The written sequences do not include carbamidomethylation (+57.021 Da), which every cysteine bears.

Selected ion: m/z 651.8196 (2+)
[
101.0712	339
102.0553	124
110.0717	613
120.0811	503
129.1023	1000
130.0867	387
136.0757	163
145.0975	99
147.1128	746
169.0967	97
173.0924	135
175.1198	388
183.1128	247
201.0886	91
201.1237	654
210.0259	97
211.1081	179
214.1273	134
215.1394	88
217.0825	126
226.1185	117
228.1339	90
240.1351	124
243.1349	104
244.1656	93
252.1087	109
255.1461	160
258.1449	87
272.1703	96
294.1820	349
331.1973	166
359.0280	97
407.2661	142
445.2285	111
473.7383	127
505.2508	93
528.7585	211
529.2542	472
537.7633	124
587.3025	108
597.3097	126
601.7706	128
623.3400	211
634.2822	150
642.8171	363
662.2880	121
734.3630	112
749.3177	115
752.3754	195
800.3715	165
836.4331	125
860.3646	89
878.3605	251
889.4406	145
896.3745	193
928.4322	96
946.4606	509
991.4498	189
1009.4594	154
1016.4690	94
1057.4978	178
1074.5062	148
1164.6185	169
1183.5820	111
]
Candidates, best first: {"EVQGHESQ(+0.98)LFK": "99%"}
Calculated mass: 1301.6252 Da | Precursor mass error: -0.4 ppm | Bonds covered: 9 of 10 | Source protein: Actin-modulator (DPMN_118095, A0A9D4JQT0) | Order not fixed by the main ion series: S7-Q8
Marked peaks:
  101.0712 imm Q
  102.0553 a1
  110.0717 imm H
  120.0811 imm F
  129.1023 y1-H2O
  130.0867 y1-NH3
  147.1128 y1
  201.1237 a2
  211.1081 b2-H2O
  215.1394 int. Q(+0.98)L-CO
  217.0825 int. ES
  228.1339 int. VQ
  243.1349 int. Q(+0.98)L
  294.1820 y2
  407.2661 y3
  445.2285 y7 2+
  473.7383 y8 2+
  528.7585 y9-H2O 2+
  529.2542 y9-NH3 2+
  537.7633 y9 2+
  587.3025 y10 2+
  623.3400 y5
  642.8171 p-H2O 2+
  662.2880 b6-H2O
  734.3630 y6-H2O
  749.3177 b7-H2O
  752.3754 y6
  878.3605 b8-H2O
  889.4406 y7
  896.3745 b8
  946.4606 y8
  991.4498 b9-H2O
  1009.4594 b9
  1057.4978 y9-NH3
  1074.5062 y9

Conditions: Sample origin: Dreissena rostriformis bugensis. Sample details: material: digestive gland. Digestion enzyme: trypsin. MS instrument: Q Exactive HF-X.